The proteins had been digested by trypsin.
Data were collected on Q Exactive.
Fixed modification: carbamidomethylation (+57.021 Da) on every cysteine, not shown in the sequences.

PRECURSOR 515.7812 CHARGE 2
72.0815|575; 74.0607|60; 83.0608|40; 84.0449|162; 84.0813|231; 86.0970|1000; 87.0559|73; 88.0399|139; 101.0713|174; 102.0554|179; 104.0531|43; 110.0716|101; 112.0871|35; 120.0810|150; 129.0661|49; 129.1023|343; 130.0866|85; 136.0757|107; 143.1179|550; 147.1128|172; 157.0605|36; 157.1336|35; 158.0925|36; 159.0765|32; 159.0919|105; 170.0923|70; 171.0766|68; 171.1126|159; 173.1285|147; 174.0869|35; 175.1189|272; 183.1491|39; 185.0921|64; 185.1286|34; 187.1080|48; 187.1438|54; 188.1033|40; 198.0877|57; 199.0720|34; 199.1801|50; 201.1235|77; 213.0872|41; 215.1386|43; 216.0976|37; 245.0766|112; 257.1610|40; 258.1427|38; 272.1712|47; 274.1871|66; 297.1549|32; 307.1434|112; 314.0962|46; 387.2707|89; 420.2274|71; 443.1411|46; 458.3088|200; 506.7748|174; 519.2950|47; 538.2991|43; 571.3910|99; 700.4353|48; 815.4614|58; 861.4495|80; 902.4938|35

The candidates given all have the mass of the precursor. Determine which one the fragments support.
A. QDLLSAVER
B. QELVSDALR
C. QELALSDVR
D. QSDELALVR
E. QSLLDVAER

Option D. b and y ions matched to peaks: 2 for A, 2 for B, 3 for C, 9 for D and 4 for E.

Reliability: firm
Fragment ions: Imm-V at 72.0815, Imm-E-H2O at 84.0449, Imm-L/I at 86.0970, Imm-D at 88.0399, a1 at 101.0713, Imm-E at 102.0554, Imm-R-NH3 at 112.0871, int(LA-CO) at 157.1336, y1-NH3 at 158.0925, y1 at 175.1189, int(LA) at 185.1286, a2 at 188.1033, b2-H2O at 198.0877, b2-NH3 at 199.0720, b2 at 216.0976, int(DE) at 245.0766, y2-NH3 at 257.1610, y2 at 274.1871, b3-NH3 at 314.0962, y3 at 387.2707, b4-NH3 at 443.1411, y4 at 458.3088, precursor-H2O++ at 506.7748, y5 at 571.3910, y6 at 700.4353, y7 at 815.4614, y8 at 902.4938